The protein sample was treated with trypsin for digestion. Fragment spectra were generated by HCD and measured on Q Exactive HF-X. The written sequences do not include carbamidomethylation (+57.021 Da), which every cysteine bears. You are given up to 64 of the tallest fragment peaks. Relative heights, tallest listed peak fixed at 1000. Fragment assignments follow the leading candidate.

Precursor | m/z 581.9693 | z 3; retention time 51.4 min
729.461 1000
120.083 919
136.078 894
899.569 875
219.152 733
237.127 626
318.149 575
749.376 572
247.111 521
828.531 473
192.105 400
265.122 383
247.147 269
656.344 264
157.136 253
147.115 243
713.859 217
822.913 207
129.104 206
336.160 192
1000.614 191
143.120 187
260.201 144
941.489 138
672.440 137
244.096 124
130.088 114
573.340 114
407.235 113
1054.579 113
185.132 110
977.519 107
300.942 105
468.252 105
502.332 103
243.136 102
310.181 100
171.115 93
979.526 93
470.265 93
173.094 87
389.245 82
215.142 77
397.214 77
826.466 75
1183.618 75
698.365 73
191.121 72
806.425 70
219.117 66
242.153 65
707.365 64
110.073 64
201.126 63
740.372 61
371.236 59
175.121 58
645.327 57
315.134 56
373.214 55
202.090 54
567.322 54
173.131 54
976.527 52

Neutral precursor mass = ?
1742.886 Da, i.e. (m/z − 1.00728) × 3.

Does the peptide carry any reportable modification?
None.

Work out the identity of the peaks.
y1 at 147.115 | y2 at 310.181 | y3 at 397.214 | y4 at 468.252 | y5 at 567.322 | y6 at 698.365 | y7 at 826.466 | y8 at 941.489 | y9 at 1054.579 | y10 at 1183.618 | y12(2+) at 656.344 | y13(2+) at 713.859 | y14(2+) at 749.376 | y15(2+) at 822.913 | b2 at 247.147 | y1-18 at 129.104 | y1-17 at 130.088 | y14-18(2+) at 740.372 | a2 at 219.152 | ADG internal at 244.096 | ADGA internal at 315.134 | imm F at 120.083 | imm Y at 136.078

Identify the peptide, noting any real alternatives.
{"VFADGAELDKMVASYK": "firm, 99%"}
Probable second peptide in the scan: YTAVGGIIELK/2 at m/z 582.35, with y2 at 260.201 | b2 at 265.122 | b3 at 336.160 | y3 at 389.245 | y4 at 502.332 | y6 at 672.440 | y7 at 729.461 | y8 at 828.531 | y9 at 899.569 | y10 at 1000.614